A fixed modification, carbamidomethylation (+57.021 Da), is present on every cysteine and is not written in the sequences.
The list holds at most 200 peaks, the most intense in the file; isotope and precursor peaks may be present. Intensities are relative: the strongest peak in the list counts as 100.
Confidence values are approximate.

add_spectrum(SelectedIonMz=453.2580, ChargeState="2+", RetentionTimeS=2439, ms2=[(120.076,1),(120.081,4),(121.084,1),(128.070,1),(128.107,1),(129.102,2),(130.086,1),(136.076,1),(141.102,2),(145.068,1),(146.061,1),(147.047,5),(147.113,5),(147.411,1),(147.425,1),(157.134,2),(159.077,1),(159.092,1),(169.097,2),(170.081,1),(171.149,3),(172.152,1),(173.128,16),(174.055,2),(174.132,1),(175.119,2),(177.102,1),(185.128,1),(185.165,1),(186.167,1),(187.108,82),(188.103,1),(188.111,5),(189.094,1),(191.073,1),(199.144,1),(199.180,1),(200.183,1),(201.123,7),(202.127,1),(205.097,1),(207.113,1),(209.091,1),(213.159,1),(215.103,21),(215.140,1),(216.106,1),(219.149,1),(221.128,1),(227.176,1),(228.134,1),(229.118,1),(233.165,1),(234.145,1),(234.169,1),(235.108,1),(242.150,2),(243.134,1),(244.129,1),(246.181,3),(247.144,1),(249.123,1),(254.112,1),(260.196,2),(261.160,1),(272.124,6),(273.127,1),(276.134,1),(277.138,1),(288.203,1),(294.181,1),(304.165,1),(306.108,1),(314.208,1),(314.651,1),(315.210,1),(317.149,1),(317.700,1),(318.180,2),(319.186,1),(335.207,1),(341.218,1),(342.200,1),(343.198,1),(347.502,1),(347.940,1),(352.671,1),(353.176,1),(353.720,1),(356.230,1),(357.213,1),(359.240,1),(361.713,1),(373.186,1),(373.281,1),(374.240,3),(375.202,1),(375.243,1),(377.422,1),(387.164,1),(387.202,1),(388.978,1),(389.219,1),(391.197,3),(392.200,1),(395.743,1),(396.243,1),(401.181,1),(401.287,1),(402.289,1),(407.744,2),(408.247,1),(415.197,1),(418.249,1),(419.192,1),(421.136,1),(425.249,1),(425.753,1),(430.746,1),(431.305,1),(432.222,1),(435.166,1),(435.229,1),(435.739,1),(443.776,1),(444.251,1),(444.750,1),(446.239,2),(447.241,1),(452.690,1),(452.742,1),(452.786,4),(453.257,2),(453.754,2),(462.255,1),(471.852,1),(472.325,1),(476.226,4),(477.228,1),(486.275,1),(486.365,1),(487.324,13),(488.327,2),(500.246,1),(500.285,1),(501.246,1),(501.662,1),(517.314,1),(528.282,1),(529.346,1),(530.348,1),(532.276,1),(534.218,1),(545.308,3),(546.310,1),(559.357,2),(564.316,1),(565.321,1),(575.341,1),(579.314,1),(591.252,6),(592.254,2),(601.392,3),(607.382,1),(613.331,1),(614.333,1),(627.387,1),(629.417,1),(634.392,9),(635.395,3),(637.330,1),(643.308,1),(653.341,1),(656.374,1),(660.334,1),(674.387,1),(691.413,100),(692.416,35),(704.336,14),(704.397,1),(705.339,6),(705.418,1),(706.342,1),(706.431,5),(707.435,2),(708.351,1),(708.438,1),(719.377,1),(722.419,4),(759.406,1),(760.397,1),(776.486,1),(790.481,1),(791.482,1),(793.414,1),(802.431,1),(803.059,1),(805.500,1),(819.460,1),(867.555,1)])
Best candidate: DVGFLQVK (confident)
Mods: none
Theoretical neutral mass: 904.5018 Da
Neutral mass: 904.501 Da
Order not fixed by the main ion series: none
Peak annotations: 120.081 = imm(F), 121.084 = imm(F) M+1, 129.102 = y(1)-H2O+, 130.086 = y(1)-NH3+, 147.113 = y(1)+, 177.102 = int GF-CO, 187.108 = a(2)+, 188.111 = a(2)+ M+1, 205.097 = int GF, 215.103 = b(2)+, 216.106 = b(2)+ M+1, 228.134 = int QV, 233.165 = int FL-CO, 234.169 = int FL-CO M+1, 242.150 = int LQ, 244.129 = a(3)+, 246.181 = y(2)+, 254.112 = b(3)-H2O+, 261.160 = int FL, 272.124 = b(3)+, 273.127 = b(3)+ M+1, 304.165 = int VGF, 317.700 = y(5)++, 318.180 = int GFL, 319.186 = int GFL M+1, 341.218 = int LQV, 356.230 = y(3)-H2O+, 357.213 = y(3)-NH3+, 374.240 = y(3)+, 375.243 = y(3)+ M+1, 389.219 = int FLQ, 391.197 = a(4)+, 392.200 = a(4)+ M+1, 395.743 = y(7)++, 396.243 = y(7)++ M+1, 401.181 = b(4)-H2O+, 419.192 = b(4)+, 444.251 = p-H2O++, 444.750 = p-H2O++ M+1, 446.239 = int GFLQ, 447.241 = int GFLQ M+1, 453.257 = p++, 453.754 = p++ M+1, 487.324 = y(4)+, 488.327 = y(4)+ M+1, 532.276 = b(5)+, 634.392 = y(5)+, 635.395 = y(5)+ M+1, 643.308 = b(6)-NH3+, 660.334 = b(6)+, 674.387 = y(6)-NH3+, 691.413 = y(6)+, 692.416 = y(6)+ M+1, 759.406 = b(7)+, 790.481 = y(7)+, 791.482 = y(7)+ M+1

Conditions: The sample: run type: standard. Precursors were fragmented using HCD. Material: synthetic peptides.